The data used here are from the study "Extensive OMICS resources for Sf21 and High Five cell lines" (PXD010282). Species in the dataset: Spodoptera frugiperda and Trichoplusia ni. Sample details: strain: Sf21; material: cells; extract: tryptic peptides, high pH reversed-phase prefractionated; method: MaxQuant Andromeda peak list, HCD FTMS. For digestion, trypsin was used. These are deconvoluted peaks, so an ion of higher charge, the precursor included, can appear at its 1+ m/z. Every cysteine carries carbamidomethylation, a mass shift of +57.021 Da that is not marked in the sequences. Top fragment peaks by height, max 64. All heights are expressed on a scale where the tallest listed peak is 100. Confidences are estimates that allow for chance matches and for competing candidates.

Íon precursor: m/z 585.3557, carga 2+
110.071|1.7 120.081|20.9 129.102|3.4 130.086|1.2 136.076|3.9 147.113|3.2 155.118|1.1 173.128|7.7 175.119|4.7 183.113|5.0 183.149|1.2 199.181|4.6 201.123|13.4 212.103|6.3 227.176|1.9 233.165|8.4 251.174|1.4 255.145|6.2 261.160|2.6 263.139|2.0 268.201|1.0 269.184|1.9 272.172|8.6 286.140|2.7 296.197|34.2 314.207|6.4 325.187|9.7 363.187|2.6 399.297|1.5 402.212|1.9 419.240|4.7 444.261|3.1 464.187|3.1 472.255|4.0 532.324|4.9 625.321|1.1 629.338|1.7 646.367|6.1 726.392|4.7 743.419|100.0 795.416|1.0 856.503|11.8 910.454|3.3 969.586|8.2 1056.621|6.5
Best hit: LSLLPNLFPR (confidence 0.99)
Chemical formula: C56H92N14O13; Mass error: +0.0 ppm; Share of listed intensity explained: 88%; Bonds covered: 9 of 9; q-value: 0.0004; Observed mass: 1168.697 Da
What each peak is:
- 743.419: y6
- 296.197: b3-H2O
- 120.081: Imm-F
- 201.123: b2
- 856.503: y7
- 325.187: int LPN
- 272.172: y2
- 233.165: int LF-CO
- 969.586: y8
- 173.128: a2
- 1056.621: y9
- 314.207: b3
- 212.103: int PN
- 255.145: y2-NH3
- 646.367: y5
- 183.113: b2-H2O
- 532.324: y4
- 175.119: y1
- 726.392: y6-NH3
- 419.240: y3
- 199.181: int LL-CO
- 472.255: int PNLF
- 261.160: int LF
- 402.212: y3-NH3
- 227.176: int LL
- 629.338: y5-NH3